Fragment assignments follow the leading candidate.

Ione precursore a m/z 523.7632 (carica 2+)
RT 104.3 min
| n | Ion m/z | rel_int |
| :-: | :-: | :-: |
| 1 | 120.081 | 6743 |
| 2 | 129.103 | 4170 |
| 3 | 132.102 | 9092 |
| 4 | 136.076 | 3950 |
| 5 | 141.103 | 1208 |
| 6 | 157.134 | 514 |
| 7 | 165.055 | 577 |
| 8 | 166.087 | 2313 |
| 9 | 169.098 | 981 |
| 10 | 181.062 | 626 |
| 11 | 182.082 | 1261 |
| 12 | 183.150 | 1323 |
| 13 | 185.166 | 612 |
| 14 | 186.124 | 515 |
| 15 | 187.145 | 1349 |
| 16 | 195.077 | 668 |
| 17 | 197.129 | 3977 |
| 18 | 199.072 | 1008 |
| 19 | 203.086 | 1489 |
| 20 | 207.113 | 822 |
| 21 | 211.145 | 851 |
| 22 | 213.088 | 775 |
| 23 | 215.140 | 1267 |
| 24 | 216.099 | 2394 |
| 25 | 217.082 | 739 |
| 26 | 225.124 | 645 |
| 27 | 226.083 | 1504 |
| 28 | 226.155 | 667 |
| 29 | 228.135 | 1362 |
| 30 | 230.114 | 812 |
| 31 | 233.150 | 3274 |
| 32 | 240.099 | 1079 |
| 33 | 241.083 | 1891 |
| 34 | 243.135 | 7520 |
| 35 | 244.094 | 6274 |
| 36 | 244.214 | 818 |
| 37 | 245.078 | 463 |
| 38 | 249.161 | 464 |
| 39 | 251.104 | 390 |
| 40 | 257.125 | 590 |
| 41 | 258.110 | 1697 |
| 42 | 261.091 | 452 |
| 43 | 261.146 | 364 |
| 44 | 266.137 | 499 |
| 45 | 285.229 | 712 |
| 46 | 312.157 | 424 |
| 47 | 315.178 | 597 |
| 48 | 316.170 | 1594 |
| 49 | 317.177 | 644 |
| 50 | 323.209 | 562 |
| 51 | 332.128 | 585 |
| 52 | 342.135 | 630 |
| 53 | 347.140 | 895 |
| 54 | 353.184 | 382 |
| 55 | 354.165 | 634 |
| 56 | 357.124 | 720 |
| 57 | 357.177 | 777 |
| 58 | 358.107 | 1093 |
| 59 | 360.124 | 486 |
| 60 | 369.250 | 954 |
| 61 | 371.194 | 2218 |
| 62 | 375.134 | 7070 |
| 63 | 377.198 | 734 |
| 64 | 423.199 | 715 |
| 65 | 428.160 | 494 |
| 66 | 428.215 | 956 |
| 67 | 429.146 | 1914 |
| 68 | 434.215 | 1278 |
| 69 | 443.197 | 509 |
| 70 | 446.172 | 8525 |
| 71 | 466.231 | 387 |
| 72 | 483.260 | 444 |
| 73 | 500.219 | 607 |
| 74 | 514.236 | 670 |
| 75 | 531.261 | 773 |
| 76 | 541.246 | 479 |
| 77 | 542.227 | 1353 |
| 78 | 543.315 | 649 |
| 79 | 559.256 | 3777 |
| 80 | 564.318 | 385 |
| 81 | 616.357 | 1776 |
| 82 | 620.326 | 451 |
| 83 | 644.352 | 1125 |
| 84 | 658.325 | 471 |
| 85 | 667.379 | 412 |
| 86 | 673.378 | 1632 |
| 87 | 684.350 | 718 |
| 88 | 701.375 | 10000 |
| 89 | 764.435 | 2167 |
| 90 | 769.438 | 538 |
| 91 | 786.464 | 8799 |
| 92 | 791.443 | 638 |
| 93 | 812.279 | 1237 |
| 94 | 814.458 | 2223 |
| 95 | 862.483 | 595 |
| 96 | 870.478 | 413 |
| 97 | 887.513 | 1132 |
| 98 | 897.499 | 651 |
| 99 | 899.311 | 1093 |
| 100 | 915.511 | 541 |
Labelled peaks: [(132.102, "y1 +L"), (261.146, "y2 +E"), (244.094, "b2 +NE"), (375.134, "b3 +M"), (446.172, "b4 +A"), (559.256, "b5 +L"), (658.325, "b6 +V"), (243.135, "y2-H2O"), (371.194, "y3-H2O"), (226.083, "b2-H2O"), (357.124, "b3-H2O"), (358.107, "b3-NH3"), (428.160, "b4-H2O"), (429.146, "b4-NH3"), (541.246, "b5-H2O"), (542.227, "b5-NH3"), (216.099, "a2"), (347.140, "a3"), (531.261, "a5"), (316.170, "int. MAL"), (332.128, "int. EMA"), (357.177, "int. VQE")]
Candidate peptides:
1. NEMALVQEL [99%]
Chemical formula: C44H75N11O16S | Theoretical neutral mass: 1045.5114 Da | Mass error: +0.4 ppm | Intensity explained: 37% | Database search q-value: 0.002 | Organism: Homo sapiens

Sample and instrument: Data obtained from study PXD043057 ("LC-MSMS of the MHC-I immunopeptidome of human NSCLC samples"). Sample species: Homo sapiens. Experimental condition: material: lung tumor tissue; clinical group: non-small cell lung carcinoma; extract: MHC class I immunoprecipitation (W6/32), eluted peptides. Proteolytic digestion was not part of the sample preparation. Instrument: orbitrap.